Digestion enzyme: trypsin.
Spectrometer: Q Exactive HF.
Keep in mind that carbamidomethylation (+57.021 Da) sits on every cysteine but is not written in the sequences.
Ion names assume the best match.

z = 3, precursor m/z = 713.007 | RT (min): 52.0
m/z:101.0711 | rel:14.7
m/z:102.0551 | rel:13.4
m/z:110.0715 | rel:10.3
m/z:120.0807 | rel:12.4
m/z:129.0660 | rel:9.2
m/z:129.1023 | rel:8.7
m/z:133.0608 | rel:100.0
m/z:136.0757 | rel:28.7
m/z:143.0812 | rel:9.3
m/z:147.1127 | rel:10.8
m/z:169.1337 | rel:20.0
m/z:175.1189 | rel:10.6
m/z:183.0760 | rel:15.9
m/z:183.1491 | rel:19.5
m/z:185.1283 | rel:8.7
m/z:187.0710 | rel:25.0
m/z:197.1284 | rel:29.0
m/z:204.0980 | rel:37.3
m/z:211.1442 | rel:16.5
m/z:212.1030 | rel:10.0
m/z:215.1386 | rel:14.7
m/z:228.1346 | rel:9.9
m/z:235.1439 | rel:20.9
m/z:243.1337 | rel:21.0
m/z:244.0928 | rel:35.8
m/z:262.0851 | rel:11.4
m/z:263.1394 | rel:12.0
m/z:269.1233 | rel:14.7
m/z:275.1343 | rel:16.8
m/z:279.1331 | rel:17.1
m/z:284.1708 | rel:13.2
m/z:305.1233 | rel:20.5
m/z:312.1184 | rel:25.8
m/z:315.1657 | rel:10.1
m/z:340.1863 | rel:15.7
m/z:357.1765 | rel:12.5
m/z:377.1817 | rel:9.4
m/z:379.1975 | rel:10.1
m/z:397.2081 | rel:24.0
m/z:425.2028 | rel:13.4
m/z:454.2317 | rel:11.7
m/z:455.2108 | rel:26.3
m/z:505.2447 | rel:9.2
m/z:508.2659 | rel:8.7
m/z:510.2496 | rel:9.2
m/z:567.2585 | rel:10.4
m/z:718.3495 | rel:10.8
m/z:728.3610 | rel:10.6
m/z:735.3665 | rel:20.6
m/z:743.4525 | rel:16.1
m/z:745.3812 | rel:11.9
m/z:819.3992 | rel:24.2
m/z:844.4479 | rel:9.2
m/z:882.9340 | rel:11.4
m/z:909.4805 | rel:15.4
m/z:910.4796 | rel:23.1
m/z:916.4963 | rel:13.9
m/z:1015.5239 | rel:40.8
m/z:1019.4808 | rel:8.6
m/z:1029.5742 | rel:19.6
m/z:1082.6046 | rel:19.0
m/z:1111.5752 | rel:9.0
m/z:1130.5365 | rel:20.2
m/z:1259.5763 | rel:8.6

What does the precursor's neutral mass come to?
The value is 2135.999 Da, the product of (m/z − 1.00728) and 3.

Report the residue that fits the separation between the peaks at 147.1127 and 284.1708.
Spacing 137.0581 -> histidine (H), residue mass 137.0589.

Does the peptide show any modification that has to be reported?
Yes. Modification list: cyclisation to pyroglutamate on the N-terminus.

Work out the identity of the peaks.
| m/z | ion |
|---|---|
| 147.11 | y1 +K |
| 284.17 | y2 +H |
| 718.35 | y6 |
| 819.40 | y7 +T |
| 1015.52 | y9 +PV |
| 508.27 | y9²⁺ |
| 1130.54 | y10 +D |
| 735.37 | y13²⁺ +PLE |
| 183.08 | b2 +[Gln->pyro-Glu]-QA |
| 312.12 | b3 +E |
| 425.20 | b4 +I |
| 129.10 | y1-H2O |
| 397.21 | a4 |
| 340.19 | PLE internal |
| 357.18 | IEN internal |
| 454.23 | IENP internal |
| 455.21 | PLED internal |
| 101.07 | imm. Q |
| 102.06 | imm. E |
| 110.07 | imm. H |
| 136.08 | imm. Y |

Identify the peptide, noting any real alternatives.
[Gln->pyro-Glu]-QAEIENPLEDPVTGDYVHK - 99%
Probable second peptide in the scan: LGGLTQAPGNPVLAVQINQDK [z=3] - b3 228.13, y6 745.38, y7 844.45, b10 909.48